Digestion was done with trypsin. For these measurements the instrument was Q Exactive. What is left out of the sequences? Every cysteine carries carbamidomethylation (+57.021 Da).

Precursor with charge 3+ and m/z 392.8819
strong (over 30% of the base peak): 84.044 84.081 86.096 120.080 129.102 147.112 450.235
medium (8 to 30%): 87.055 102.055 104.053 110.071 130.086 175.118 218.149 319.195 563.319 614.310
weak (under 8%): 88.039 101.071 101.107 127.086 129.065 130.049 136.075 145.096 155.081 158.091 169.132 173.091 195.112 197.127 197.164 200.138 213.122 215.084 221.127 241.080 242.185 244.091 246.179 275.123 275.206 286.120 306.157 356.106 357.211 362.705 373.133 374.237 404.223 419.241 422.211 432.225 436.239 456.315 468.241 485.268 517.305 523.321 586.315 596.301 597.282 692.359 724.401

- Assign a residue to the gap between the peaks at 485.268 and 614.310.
  The match is glutamate (E): gap 129.042, residue mass 129.043.

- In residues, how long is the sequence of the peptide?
  It has 10 residues.

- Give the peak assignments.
  147.112 [y1+], 218.149 [y2+], 319.195 [y3+], 450.235 [y4+], 563.319 [y5+], 692.359 [y6+], 242.185 [b2+], 357.211 [b3+], 485.268 [b4+], 614.310 [b5+], 129.102 [y1-H2O+], 130.086 [y1-NH3+], 200.138 [y2-H2O+], 432.225 [y4-H2O+], 468.241 [b4-NH3+], 596.301 [b5-H2O+], 597.282 [b5-NH3+], 101.107 [a1+], 586.315 [a5+], 145.096 [internal TA-CO], 155.081 [internal TA-H2O], 173.091 [internal TA], 244.091 [internal DQ], 373.133 [internal DQE], 84.044 [Imm-E-H2O], 84.081 [Imm-K-NH3], 86.096 [Imm-L/I], 88.039 [Imm-D], 101.071 [Imm-Q], 102.055 [Imm-E], 104.053 [Imm-M]

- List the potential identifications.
  KIDQELMTAK
Chance of being right: 99%
Also possible: none close

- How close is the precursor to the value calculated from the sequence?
  The theoretical m/z is 392.8813, which gives an error of +1.6 ppm.

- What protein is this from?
  Charged multivesicular body protein 4c-like (chmp4ba, A0A671UQ97), residues 44 to 53.

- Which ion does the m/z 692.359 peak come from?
  Peak at m/z 692.359, assigned y6+: the last 6 residues (ELMTAK), charge 1+.

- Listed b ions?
  b2, b3, b4 and b5.